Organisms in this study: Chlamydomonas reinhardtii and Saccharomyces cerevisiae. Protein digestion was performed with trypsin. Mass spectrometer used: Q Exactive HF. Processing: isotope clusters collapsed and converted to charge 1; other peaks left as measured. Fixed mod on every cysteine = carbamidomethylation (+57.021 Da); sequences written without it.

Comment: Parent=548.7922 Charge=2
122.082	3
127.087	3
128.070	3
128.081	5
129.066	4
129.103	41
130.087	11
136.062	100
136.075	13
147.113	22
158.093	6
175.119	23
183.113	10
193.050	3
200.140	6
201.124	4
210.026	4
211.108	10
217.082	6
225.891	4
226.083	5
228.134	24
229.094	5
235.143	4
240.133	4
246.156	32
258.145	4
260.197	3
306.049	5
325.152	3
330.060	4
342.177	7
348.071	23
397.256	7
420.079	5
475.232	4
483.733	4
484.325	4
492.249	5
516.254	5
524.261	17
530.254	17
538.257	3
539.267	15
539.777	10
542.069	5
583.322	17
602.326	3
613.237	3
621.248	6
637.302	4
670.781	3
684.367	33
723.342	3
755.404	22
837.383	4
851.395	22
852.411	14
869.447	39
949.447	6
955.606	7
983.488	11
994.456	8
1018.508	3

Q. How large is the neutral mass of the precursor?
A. The expression (m/z − 1.00728) × 2 evaluates to 1095.570 Da.

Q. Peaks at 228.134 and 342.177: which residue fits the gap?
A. Observed difference: 114.043. Matching residue: asparagine (N). Residue mass: 114.043.

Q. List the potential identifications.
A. LNNATGEHLK
How sure: 0.99

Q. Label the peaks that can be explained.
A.
- 147.11: y1+
- 260.20: y2+
- 397.26: y3+
- 583.32: y5+
- 684.37: y6+
- 755.40: y7+
- 869.45: y8+
- 983.49: y9+
- 492.25: y9++
- 228.13: b2+
- 342.18: b3+
- 837.38: b8+
- 129.10: y1-H2O+
- 130.09: y1-NH3+
- 483.73: y9-NH3++
- 211.11: b2-NH3+
- 325.15: b3-NH3+
- 200.14: a2+

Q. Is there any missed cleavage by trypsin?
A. Missed cleavages: none.

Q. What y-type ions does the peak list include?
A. y1, y2, y3, y5, y6, y7, y8 and y9.

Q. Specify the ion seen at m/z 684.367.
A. Peak m/z 684.367 -> y6+: the last 6 residues (TGEHLK), charge 1+.